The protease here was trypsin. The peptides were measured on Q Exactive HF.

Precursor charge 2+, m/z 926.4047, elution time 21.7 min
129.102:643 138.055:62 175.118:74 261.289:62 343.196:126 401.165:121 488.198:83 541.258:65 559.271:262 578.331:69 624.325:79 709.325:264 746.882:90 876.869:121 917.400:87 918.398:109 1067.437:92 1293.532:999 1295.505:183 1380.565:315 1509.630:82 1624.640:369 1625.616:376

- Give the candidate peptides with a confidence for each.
  VKDESPENEDSGNFER
Conf.: confident

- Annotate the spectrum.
  175.118,y1
343.196,b3
541.258,b5-H2O
559.271,b5
709.325,y6
876.869,y15++
917.400,parent-H2O++
1067.437,y9
1293.532,y11
1380.565,y12
1624.640,y14

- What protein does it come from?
  Coronin (A0A7M7HA28), residues 641 to 656 (shared; other genes: 3).

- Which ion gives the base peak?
  The ion y11 gives the peak at m/z 1293.532; it corresponds to the last 11 residues (PENEDSGNFER), charge 1+.

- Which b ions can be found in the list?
  b3 and b5.